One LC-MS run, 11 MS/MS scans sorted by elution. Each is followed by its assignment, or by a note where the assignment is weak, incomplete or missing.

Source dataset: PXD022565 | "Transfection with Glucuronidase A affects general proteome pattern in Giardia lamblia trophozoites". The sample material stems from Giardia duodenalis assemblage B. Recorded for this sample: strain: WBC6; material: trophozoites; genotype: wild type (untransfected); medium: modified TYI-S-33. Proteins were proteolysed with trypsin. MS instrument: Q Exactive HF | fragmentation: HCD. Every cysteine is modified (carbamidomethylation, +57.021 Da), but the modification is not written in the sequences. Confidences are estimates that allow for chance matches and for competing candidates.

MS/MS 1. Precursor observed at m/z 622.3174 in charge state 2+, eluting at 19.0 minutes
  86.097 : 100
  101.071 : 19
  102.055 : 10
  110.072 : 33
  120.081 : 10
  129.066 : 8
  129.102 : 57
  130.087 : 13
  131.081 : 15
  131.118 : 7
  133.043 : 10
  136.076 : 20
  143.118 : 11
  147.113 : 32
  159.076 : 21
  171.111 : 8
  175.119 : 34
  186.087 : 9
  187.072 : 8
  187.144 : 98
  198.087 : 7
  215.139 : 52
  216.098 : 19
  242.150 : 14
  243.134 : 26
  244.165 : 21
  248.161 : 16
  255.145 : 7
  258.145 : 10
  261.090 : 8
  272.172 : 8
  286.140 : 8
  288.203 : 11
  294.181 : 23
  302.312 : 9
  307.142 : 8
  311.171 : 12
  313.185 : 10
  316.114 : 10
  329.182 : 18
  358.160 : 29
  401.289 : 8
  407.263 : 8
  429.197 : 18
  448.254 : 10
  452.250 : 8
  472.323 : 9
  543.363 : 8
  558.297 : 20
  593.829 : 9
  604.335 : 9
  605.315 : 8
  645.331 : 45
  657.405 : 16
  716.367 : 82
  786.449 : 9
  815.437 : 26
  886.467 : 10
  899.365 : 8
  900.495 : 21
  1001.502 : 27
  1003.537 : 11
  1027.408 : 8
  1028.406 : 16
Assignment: LEDAVASGAASPR - 0.99
Peak identities:
- 86.097: Imm-L/I
- 102.055: Imm-E
- 175.119: y1
- 198.087: internal-ASG-18
- 215.139: a2
- 216.098: internal-ASG
- 242.150: internal-AVA
- 243.134: b2
- 255.145: y2-17
- 258.145: internal-VAS
- 272.172: y2
- 286.140: internal-DAV
- 316.114: internal-EDA
- 329.182: internal-AVAS
- 358.160: b3
- 429.197: b4
- 558.297: y6
- 645.331: y7
- 716.367: y8
- 815.437: y9
- 886.467: y10
- 1001.502: y11

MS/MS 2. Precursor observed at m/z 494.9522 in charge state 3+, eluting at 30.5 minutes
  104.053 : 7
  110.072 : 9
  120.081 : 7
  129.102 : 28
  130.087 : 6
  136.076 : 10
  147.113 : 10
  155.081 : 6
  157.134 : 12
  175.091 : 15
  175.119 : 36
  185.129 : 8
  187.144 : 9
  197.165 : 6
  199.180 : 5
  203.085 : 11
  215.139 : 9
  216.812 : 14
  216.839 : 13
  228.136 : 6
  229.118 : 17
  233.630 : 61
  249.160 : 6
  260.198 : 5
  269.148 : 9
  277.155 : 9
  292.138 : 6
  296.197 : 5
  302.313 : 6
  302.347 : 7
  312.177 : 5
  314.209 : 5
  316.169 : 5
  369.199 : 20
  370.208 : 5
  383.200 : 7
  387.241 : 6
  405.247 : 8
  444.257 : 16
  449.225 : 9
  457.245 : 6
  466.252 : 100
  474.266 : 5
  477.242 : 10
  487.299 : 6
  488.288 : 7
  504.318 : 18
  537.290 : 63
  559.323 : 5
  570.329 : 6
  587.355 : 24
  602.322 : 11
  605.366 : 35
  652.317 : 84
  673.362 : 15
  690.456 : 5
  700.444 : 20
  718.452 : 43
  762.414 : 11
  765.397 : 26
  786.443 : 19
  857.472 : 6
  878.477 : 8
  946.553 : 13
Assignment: KYIVTIIDAPGHR - 0.99
Peak identities:
- 110.072: Imm-H
- 136.076: Imm-Y
- 155.081: internal-PG
- 175.119: y1
- 187.144: internal-TI-28
- 215.139: internal-TI
- 229.118: internal-ID
- 233.630: y4^2+
- 249.160: internal-YI-28
- 269.148: y5^2+
- 277.155: internal-YI
- 292.138: internal-PGH
- 296.197: internal-IVT-18
- 312.177: y2
- 314.209: internal-IVT
- 369.199: y3
- 383.200: y7^2+
- 387.241: b3-18
- 405.247: b3
- 449.225: y4-17
- 466.252: y4
- 504.318: b4
- 537.290: y5
- 587.355: b5-18
- 605.366: b5
- 652.317: y6
- 690.456: a6
- 700.444: b6-18
- 718.452: b6
- 765.397: y7
- 878.477: y8
- 946.553: b8

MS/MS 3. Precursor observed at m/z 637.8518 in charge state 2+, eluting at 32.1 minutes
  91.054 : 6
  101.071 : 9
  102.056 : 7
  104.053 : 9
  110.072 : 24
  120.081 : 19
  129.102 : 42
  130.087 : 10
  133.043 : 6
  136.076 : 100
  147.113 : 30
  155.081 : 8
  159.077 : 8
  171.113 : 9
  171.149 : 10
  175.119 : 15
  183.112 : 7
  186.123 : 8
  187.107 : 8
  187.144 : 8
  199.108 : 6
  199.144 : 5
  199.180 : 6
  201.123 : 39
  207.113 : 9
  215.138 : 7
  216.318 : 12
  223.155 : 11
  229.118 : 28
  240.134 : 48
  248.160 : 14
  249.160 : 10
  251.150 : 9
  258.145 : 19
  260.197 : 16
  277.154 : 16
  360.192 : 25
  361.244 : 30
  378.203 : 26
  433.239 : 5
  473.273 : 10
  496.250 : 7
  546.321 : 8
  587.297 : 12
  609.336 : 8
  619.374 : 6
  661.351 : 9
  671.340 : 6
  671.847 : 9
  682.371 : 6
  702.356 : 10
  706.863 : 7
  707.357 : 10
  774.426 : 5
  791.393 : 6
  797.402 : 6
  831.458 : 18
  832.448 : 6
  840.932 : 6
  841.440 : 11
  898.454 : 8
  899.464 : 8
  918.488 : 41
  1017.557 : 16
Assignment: ASVVSGIDLNATK - 0.99
Peak identities:
- 129.102: y1-18
- 130.087: y1-17
- 147.113: y1
- 159.077: b2
- 240.134: b3-18
- 248.160: y2
- 258.145: b3
- 433.239: y4
- 546.321: y5
- 661.351: y6
- 831.458: y8
- 918.488: y9
- 1017.557: y10

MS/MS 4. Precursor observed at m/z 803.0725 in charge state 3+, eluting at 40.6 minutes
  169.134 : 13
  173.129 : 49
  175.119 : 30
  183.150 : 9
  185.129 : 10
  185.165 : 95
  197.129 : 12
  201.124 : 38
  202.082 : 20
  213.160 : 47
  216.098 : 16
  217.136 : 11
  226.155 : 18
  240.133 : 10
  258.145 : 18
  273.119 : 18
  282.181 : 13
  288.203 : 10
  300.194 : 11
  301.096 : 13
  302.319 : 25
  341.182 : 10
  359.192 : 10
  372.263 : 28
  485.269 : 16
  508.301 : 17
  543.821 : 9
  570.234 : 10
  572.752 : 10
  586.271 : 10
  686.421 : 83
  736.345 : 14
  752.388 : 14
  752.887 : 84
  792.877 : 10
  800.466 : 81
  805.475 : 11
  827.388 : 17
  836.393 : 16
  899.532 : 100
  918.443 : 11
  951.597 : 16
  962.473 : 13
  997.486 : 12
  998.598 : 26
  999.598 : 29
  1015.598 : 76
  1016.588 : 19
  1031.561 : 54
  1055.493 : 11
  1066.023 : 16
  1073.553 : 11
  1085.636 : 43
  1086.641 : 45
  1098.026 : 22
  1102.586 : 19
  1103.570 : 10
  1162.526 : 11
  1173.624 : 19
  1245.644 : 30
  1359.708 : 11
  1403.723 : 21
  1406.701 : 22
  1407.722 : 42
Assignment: VISNASCTTNCLAPLAM[Oxidation]VVNKK - 0.90
Peak identities:
- 185.165: a2
- 213.160: b2
- 273.119: internal-SNA
- 282.181: b3-18
- 300.194: b3
- 485.269: b5
- 508.301: y9^2+
- 543.821: y10^2+
- 805.475: y7
- 951.597: y9-64
- 997.486: y18^2+
- 1015.598: y9
- 1086.641: y10
- 1098.026: y20^2+

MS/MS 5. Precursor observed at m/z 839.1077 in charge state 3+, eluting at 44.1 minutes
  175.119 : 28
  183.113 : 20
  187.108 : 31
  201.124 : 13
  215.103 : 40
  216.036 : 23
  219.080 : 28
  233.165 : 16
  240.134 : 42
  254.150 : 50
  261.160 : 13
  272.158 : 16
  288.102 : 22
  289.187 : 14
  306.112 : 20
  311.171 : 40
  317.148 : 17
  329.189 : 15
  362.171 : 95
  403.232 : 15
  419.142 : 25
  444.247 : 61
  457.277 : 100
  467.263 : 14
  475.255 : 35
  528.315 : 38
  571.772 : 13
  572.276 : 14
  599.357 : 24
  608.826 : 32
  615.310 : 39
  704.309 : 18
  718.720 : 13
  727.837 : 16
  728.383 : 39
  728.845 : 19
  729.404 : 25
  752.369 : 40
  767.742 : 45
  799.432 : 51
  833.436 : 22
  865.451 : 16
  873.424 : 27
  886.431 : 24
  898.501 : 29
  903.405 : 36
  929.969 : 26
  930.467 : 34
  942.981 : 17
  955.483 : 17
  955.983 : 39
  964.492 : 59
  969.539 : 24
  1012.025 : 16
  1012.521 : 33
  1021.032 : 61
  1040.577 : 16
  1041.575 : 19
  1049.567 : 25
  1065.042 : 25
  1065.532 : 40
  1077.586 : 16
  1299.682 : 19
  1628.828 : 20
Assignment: DVFIIGATNRPDTIDSALMRPGR - 0.90
Peak identities:
- 175.119: y1
- 187.108: a2
- 215.103: b2
- 254.150: internal-SAL-18
- 272.158: internal-SAL
- 329.189: y3
- 362.171: b3
- 444.247: y8^2+
- 475.255: b4
- 608.826: y11^2+
- 718.720: y20^3+
- 767.742: y21^3+
- 799.432: b8-18
- 833.436: precursor-17^3+
- 955.483: y18-18^2+
- 955.983: y18-17^2+
- 964.492: y18^2+
- 1012.025: y19-18^2+
- 1012.521: y19-17^2+
- 1021.032: y19^2+
- 1628.828: b15

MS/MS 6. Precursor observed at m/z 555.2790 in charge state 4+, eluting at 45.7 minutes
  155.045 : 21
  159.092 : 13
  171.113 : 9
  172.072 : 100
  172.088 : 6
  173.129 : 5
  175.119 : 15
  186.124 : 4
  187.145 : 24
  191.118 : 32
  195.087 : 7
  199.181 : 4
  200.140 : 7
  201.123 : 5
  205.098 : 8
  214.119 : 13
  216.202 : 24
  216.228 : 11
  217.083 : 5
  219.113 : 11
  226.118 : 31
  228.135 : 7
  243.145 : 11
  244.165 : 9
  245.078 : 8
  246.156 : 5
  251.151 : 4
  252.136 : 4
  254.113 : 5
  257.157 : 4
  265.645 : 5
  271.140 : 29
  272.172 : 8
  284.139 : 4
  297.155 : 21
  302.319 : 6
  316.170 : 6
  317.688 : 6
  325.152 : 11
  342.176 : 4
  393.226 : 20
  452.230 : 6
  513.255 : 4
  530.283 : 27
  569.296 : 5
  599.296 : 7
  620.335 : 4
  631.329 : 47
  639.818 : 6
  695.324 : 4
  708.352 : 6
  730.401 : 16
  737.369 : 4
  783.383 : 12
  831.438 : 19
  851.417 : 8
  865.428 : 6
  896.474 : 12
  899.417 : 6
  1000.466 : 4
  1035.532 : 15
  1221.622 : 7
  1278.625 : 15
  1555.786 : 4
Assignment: GNVAFGSGLHGWGFTVTHFAR - 0.99
Peak identities:
- 155.045: b2-17
- 159.092: Imm-W
- 171.113: internal-VA
- 172.072: b2
- 173.129: internal-TV-28
- 175.119: y1
- 186.124: internal-NV-28
- 191.118: internal-AF-28
- 195.087: internal-HG
- 201.123: internal-TV
- 205.098: internal-FG
- 214.119: internal-NV
- 219.113: internal-AF
- 243.145: a3
- 246.156: y2
- 251.151: internal-LH
- 254.113: b3-17
- 265.645: y4^2+
- 271.140: b3
- 316.170: y5^2+
- 325.152: b4-17
- 342.176: b4
- 393.226: y3
- 513.255: y4-17
- 530.283: y4
- 631.329: y5
- 639.818: y11^2+
- 708.352: y12^2+
- 730.401: y6
- 831.438: y7
- 865.428: y16^2+
- 1035.532: y9
- 1221.622: y10
- 1278.625: y11

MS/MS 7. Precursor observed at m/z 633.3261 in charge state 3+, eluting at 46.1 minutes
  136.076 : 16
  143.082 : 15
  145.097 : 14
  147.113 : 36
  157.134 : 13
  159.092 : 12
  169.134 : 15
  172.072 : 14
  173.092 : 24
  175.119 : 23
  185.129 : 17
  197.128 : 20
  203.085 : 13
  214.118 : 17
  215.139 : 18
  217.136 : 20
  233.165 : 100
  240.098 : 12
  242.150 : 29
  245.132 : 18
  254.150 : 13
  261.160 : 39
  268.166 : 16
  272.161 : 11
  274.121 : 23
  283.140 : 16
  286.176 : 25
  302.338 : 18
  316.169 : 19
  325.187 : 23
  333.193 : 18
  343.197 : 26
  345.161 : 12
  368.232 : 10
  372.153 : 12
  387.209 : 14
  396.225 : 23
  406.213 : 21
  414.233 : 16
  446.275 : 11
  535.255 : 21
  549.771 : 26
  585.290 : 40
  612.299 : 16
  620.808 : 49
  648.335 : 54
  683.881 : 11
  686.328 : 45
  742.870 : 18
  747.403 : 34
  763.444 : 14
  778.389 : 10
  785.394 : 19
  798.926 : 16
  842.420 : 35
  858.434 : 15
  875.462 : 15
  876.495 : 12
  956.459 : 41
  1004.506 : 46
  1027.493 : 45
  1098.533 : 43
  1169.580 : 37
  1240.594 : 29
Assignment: AGLTALMAAAANGHLECVK - 0.99
Peak identities:
- 143.082: internal-AA
- 145.097: internal-TA-28
- 147.113: y1
- 157.134: internal-AL-28
- 172.072: internal-NG
- 173.092: internal-TA
- 185.129: internal-AL
- 197.128: internal-LT-18
- 203.085: internal-MA
- 214.118: internal-AAA
- 215.139: internal-LT
- 217.136: internal-LM-28
- 242.150: b3
- 245.132: internal-LM
- 254.150: internal-GLT-18
- 268.166: internal-LTA-18
- 272.161: internal-GLT
- 274.121: internal-MAA
- 286.176: internal-LTA
- 316.169: internal-ALM
- 325.187: b4-18
- 343.197: b4
- 345.161: internal-MAAA
- 396.225: b5-18
- 406.213: y3
- 414.233: b5
- 535.255: y4
- 549.771: y10^2+
- 585.290: y11^2+
- 612.299: y12-17^2+
- 620.808: y12^2+
- 648.335: y5
- 686.328: y13^2+
- 742.870: y14^2+
- 778.389: y15^2+
- 785.394: y6
- 842.420: y7
- 956.459: y8
- 1027.493: y9
- 1098.533: y10
- 1169.580: y11

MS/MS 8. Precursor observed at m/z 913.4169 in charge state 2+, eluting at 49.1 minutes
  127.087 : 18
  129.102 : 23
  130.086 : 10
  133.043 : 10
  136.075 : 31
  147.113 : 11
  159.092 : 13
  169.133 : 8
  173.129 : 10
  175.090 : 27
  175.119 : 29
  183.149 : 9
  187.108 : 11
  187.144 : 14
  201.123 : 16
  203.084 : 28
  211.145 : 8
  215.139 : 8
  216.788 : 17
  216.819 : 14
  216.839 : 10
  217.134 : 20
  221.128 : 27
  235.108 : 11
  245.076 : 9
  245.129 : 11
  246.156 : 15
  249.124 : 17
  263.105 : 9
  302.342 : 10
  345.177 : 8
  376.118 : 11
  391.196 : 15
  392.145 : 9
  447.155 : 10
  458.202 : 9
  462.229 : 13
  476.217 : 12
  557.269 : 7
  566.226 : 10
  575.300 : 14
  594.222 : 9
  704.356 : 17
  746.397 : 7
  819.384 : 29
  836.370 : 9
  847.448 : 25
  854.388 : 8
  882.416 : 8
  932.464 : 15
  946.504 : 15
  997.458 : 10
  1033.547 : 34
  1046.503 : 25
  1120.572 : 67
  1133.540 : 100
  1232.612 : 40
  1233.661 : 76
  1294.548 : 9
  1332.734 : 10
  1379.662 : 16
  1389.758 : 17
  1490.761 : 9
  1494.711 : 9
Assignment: AMEDFVSNIDELASER - 0.99
Peak identities:
- 175.090: a2
- 175.119: y1
- 203.084: b2
- 376.118: internal-MED
- 391.196: y3
- 392.145: internal-EDF
- 447.155: b4
- 462.229: y4
- 566.226: a5
- 594.222: b5
- 704.356: y6
- 819.384: y7
- 932.464: y8
- 1046.503: y9
- 1133.540: y10
- 1232.612: y11
- 1379.662: y12
- 1494.711: y13

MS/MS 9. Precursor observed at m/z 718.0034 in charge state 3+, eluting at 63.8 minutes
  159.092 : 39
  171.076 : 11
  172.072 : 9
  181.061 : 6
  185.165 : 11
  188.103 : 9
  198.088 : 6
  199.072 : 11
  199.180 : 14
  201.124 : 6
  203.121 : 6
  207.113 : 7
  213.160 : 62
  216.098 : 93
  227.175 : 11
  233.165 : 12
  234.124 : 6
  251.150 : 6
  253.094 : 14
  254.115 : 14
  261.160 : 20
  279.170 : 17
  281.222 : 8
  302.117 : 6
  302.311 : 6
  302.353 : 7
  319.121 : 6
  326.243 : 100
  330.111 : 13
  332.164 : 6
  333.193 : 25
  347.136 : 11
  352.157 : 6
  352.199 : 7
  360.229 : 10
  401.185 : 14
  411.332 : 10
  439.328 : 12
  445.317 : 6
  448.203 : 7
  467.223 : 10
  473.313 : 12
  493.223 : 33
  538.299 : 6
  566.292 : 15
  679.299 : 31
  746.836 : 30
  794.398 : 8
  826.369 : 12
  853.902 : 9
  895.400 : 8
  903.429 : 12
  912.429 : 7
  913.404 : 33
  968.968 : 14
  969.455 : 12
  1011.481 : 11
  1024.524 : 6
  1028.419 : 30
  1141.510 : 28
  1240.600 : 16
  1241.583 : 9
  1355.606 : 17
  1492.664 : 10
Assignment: TNMVTLHDVLDSFWCWK - 0.99
Peak identities:
- 159.092: Imm-W
- 185.165: internal-VL-28
- 188.103: a2
- 198.088: b2-18
- 199.072: b2-17
- 201.124: internal-VT
- 213.160: internal-VL
- 216.098: b2
- 251.150: internal-LH
- 253.094: internal-HD
- 330.111: b3-17
- 332.164: internal-MVT
- 333.193: y2
- 347.136: b3
- 352.199: internal-TLH
- 448.203: b8-17^2+
- 467.223: internal-TLHD
- 493.223: y3
- 679.299: y4
- 746.836: y11^2+
- 826.369: y5
- 853.902: y13^2+
- 895.400: b8-17
- 903.429: y14^2+
- 912.429: b8
- 913.404: y6
- 968.968: y15^2+
- 1011.481: b9
- 1028.419: y7
- 1141.510: y8
- 1240.600: y9
- 1355.606: y10
- 1492.664: y11

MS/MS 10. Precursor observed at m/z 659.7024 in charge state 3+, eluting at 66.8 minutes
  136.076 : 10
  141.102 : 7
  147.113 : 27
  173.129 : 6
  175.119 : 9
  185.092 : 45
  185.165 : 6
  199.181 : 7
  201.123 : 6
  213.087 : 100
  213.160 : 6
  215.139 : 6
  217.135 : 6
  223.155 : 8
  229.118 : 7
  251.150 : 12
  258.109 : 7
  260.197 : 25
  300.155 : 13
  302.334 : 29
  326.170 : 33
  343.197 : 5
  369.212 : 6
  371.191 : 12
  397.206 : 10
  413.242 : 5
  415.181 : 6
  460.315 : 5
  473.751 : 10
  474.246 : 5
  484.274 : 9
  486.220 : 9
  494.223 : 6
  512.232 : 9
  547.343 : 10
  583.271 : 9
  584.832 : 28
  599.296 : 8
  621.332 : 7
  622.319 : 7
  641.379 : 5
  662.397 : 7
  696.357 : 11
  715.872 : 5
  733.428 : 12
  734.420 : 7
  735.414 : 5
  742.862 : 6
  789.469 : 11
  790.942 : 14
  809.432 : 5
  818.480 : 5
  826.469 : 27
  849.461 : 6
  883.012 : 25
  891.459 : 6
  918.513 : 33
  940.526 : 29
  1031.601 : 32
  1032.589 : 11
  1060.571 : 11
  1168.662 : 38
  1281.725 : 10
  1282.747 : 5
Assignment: PDLADALIHIEEISSILK - 0.99
Peak identities:
- 147.113: y1
- 173.129: internal-IS-28
- 185.092: a2
- 201.123: internal-IS
- 213.087: b2
- 223.155: internal-IH-28
- 229.118: internal-DL
- 251.150: internal-IH
- 258.109: internal-ADA
- 260.197: y2
- 300.155: internal-DLA
- 326.170: b3
- 369.212: a4
- 371.191: internal-LADA
- 397.206: b4
- 413.242: internal-DALI
- 415.181: internal-DLAD
- 460.315: y4
- 473.751: b9^2+
- 494.223: b5-18
- 512.232: b5
- 547.343: y5
- 583.271: b6
- 584.832: y10^2+
- 641.379: y11^2+
- 696.357: b7
- 715.872: b13^2+
- 733.428: y13^2+
- 789.469: y7
- 790.942: y14^2+
- 809.432: b8
- 826.469: y15^2+
- 883.012: y16^2+
- 918.513: y8
- 940.526: y17^2+
- 1031.601: y9
- 1168.662: y10
- 1281.725: y11

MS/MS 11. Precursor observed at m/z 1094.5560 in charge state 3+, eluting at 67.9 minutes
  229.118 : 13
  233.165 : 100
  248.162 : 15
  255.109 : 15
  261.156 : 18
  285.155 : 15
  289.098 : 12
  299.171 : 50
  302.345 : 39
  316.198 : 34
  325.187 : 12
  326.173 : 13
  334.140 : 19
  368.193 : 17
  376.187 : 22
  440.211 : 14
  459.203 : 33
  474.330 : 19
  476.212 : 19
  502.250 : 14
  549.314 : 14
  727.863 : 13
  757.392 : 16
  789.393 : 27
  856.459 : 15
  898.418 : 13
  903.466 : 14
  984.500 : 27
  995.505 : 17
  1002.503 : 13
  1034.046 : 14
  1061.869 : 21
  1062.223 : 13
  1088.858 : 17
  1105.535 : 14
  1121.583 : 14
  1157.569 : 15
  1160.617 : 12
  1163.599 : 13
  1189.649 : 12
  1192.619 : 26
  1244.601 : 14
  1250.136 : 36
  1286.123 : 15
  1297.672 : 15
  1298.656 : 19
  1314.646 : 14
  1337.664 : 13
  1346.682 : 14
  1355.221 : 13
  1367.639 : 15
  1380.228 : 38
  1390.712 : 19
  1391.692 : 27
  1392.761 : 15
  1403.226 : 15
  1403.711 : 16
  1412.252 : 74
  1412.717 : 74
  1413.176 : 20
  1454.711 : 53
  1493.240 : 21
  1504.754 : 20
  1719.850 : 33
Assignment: LGQCPNIDGFLVGGASLKPEFM[Oxidation]TMIDILTK - 0.45 or LGQCPNIDGFLVGGASLKPEFMTM[Oxidation]IDILTK - 0.40
The fragments leave the site open.
Peak identities (best match):
- 248.162: y2
- 285.155: internal-VGGA
- 299.171: b3
- 325.187: internal-PNI
- 440.211: internal-PNID
- 459.203: b4
- 474.330: y4
- 727.863: y12^2+
- 898.418: b8
- 984.500: y18^2+
- 1034.046: y19^2+
- 1192.619: y22^2+
- 1250.136: y23^2+
- 1297.672: y24-18^2+
- 1314.646: b12
- 1355.221: y25-17^2+
- 1380.228: y26-64^2+
- 1403.226: y26-18^2+
- 1403.711: y26-17^2+
- 1412.252: y26^2+
- 1454.711: y12